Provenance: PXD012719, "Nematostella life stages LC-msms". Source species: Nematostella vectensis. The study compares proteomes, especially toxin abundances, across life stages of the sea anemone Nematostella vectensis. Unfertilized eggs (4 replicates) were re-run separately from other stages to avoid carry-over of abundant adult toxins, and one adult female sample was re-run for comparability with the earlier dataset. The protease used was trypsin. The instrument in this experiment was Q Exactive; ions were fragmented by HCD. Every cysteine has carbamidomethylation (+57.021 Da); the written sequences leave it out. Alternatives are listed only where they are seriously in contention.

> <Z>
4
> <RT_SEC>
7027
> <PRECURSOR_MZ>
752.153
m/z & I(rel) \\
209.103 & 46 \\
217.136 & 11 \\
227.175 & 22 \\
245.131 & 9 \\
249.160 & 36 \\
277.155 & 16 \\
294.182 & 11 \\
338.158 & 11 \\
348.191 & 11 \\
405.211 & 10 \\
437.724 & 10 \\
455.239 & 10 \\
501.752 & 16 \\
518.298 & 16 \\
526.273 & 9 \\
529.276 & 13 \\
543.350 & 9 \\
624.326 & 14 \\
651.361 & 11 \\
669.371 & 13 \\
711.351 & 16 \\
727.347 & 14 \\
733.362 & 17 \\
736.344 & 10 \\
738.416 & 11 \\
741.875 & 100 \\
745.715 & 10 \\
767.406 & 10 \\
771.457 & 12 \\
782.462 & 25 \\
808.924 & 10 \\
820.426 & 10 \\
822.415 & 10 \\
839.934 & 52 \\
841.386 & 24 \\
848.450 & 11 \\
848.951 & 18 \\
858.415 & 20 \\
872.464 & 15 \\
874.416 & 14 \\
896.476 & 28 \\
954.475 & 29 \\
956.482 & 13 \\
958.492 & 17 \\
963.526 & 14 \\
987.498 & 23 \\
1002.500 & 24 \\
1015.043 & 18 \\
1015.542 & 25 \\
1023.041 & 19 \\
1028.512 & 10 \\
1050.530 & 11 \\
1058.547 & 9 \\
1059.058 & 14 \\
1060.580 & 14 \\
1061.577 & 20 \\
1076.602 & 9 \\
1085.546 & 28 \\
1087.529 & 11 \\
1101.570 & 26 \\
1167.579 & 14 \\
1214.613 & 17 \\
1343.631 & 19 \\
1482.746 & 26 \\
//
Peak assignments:
741.875	y15++
839.934	y17++
249.160	a2
954.475	y10
896.476	y18++
1482.746	y15
1101.570	b11
1002.500	b10
841.386	y9
733.362	y15-NH3++
277.155	b2
518.298	b5
727.347	y8
1167.579	y12
529.276	internal PAFNV
348.191	b3
294.182	internal PVP
405.211	b4
526.273	y5
Best hit: YIAGLAGNNQVILPVPAFNVINGGSHAGNK [90%]
Chemical formula: C135H213N39O39 | Calculated monoisotopic mass: 3004.5883 Da | Share of listed intensity explained: 41% | Backbone bonds with an ion: 14 of 29 | Stretches of unproven order: Y1-I2, A6-Q10, P14-V15, P16-F18, N19-V20, G23-S25, H26-K30